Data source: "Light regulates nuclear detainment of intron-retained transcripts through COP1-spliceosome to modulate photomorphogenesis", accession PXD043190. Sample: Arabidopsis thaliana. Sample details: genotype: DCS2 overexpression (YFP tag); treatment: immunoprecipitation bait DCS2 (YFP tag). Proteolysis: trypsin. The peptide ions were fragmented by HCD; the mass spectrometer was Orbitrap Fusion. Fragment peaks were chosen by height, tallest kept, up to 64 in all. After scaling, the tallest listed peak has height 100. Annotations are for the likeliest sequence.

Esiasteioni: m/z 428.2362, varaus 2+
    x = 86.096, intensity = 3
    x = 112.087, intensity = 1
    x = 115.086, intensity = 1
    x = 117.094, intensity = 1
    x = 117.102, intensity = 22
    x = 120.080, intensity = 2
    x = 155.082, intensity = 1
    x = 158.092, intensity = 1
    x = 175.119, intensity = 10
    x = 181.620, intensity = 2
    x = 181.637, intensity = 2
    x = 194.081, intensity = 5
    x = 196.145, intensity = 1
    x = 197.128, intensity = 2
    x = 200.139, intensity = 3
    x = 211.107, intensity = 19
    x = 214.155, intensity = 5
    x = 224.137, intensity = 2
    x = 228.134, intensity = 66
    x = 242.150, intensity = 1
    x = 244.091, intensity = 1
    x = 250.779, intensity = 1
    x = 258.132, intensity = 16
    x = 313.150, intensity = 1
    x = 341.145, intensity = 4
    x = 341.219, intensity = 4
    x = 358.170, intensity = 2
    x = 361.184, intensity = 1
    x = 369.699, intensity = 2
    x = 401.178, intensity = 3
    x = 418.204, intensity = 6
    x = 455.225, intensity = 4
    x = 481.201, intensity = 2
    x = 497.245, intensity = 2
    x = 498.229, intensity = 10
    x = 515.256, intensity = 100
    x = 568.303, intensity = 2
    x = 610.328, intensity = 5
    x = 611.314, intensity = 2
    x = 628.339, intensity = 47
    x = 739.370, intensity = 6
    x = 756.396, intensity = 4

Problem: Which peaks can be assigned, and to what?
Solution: 175.12: y1 +R | 361.18: y3 +GE | 418.20: y4 +G | 515.26: y5 +P | 258.13: y5(2+) | 628.34: y6 +L | 756.40: y7 +Q | 228.13: b2 +VQ | 341.22: b3 +L | 158.09: y1-NH3 | 401.18: y4-NH3 | 497.25: y5-H2O | 498.23: y5-NH3 | 610.33: y6-H2O | 611.31: y6-NH3 | 739.37: y7-NH3 | 369.70: y7-H2O(2+) | 211.11: b2-NH3 | 200.14: a2 | 155.08: internal PG | 214.16: internal QL-CO | 242.15: internal QL | 244.09: internal GGE | 341.15: internal PGGE | 86.10: Imm-L/I | 112.09: Imm-R-NH3

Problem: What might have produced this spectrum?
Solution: {"VQLPGGER": "confident"}

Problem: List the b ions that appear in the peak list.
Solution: b2 and b3.

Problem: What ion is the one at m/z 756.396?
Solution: m/z 756.396: y7, the last 7 residues (QLPGGER), charge 1+.

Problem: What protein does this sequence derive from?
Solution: Oxygen-evolving enhancer protein 1-1, chloroplastic (PSBO1, P23321), residues 201 to 208; number of other genes with the same peptide: 5.